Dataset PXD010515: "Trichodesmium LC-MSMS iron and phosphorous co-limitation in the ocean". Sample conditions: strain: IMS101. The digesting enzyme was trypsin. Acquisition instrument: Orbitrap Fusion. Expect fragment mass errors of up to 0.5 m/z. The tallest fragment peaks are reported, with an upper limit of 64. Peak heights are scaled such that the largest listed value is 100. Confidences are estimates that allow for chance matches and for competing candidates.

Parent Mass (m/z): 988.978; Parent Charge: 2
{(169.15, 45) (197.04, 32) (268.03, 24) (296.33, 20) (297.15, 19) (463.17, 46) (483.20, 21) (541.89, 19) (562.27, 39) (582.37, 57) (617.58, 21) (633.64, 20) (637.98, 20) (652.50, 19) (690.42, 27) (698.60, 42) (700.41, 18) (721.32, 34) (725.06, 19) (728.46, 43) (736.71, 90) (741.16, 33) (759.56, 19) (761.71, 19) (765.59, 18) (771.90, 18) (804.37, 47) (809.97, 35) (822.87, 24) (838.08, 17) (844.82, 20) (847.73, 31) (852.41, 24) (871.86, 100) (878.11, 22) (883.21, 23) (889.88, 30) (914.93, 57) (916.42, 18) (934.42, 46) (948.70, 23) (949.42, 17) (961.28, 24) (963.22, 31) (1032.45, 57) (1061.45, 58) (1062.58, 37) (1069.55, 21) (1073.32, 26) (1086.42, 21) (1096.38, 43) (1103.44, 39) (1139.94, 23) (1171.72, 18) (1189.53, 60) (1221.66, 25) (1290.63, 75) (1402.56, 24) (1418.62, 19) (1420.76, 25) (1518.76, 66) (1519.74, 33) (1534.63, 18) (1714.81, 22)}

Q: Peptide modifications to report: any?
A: Affirmative: carbamidomethylation on C14.

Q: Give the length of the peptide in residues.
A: 16 amino acid residues.

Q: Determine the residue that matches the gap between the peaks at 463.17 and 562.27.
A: Taking the difference yields 99.10, in agreement with valine (V), residue mass 99.07.

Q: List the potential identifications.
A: VYPVVETQQENQVC[Carbamidomethyl]QR
Estimated probability: 99%
Alternatives: n/a

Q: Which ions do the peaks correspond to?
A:
1290.63	y10
1518.76	y12
1189.53	y9
1061.45	y8
804.37	y6
463.17	y3
562.27	y4
1062.58	y8 iso1
1519.74	y12 iso1
690.42	y5
1402.56	y11-NH3
1714.81	y14
916.42	b8

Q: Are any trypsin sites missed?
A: No missed sites.

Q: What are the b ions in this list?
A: b8.